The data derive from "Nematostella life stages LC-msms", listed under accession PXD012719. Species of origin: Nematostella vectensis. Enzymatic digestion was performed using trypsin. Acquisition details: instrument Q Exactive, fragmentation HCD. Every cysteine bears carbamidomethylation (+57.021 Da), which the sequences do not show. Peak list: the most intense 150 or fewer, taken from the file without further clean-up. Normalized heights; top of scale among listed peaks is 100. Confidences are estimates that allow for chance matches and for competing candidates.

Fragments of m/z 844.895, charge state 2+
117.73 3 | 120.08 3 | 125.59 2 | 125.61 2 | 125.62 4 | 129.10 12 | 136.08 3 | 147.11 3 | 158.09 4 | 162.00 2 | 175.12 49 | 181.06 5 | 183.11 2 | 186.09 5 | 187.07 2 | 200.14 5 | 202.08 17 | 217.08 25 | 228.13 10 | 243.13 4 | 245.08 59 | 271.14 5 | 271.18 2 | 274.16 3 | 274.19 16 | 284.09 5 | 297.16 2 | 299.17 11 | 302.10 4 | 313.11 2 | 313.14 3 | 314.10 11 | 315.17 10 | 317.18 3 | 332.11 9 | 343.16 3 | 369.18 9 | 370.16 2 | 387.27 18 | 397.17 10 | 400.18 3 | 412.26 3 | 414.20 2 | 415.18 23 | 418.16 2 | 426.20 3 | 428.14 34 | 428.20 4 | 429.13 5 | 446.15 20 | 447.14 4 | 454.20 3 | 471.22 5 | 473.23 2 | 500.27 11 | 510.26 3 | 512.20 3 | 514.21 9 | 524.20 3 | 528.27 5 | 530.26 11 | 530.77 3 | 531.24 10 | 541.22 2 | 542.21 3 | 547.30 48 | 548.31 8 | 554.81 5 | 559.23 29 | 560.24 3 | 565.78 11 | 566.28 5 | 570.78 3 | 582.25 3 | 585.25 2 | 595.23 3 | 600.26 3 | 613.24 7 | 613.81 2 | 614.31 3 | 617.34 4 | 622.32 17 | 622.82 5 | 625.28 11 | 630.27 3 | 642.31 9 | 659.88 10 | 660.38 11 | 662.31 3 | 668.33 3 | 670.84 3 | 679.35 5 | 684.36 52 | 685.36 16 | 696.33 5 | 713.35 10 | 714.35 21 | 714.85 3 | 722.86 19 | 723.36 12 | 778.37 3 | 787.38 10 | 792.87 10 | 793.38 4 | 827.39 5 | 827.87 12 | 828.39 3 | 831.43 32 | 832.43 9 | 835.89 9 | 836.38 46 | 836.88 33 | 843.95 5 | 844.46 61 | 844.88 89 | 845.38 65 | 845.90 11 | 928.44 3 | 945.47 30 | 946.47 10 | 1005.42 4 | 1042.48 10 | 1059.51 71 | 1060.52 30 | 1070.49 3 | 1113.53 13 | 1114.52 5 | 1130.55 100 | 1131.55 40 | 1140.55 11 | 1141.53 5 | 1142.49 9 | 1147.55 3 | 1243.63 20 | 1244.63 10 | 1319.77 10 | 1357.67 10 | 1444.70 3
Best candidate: DESNLANNFHCLVR - 0.99
Molecular formula: C70H109N23O24S
Explained intensity: 66%
Protein match: Uncharacterized protein (NEMVEDRAFT_v1g233699, A7SXL2)
Species: Nematostella vectensis
Neutral mass: 1687.775 Da
Order not shown by the fragments: none
Ion assignments: F immonium (120.08), y1-NH3 (158.09), y1 (175.12), int(AN) (186.09), int(NL-CO) (200.14), int(SN) (202.08), a2 (217.08), int(NL) (228.13), b2 (245.08), y2 (274.19), int(SNL-H2O) (297.16), int(NLA) (299.17), b3-H2O (314.10), int(SNL) (315.17), b3 (332.11), y3 (387.27), a4 (418.16), b4-H2O (428.14), b4 (446.15), y8++ (530.26), y8++ iso1 (530.77), a5 (531.24), b5-H2O (541.22), b5-NH3 (542.21), y4 (547.30), y4 iso1 (548.31), b5 (559.23), b5 iso1 (560.24), y9++ (565.78), y9++ iso1 (566.28), y10-NH3++ (613.81), y10-NH3++ iso1 (614.31), y10++ (622.32), y10++ iso1 (622.82), b6 (630.27), y11-NH3++ (670.84), y11++ (679.35), y5 (684.36), y5 iso1 (685.36), y12-NH3++ (714.35), y12-NH3++ iso1 (714.85), y12++ (722.86), y12++ iso1 (723.36), y13-H2O++ (778.37), y13++ (787.38), y6 (831.43), y6 iso1 (832.43), prec-H2O++ (835.89), prec-NH3++ (836.38), prec-NH3++ iso1 (836.88), y7-NH3 (928.44), y7 (945.47), y7 iso1 (946.47), b9 (1005.42), y8-NH3 (1042.48), y8 (1059.51), y8 iso1 (1060.52), y9-NH3 (1113.53), y9 (1130.55), y9 iso1 (1131.55), b10 (1142.49), y10 (1243.63), y10 iso1 (1244.63), y11 (1357.67), y12 (1444.70)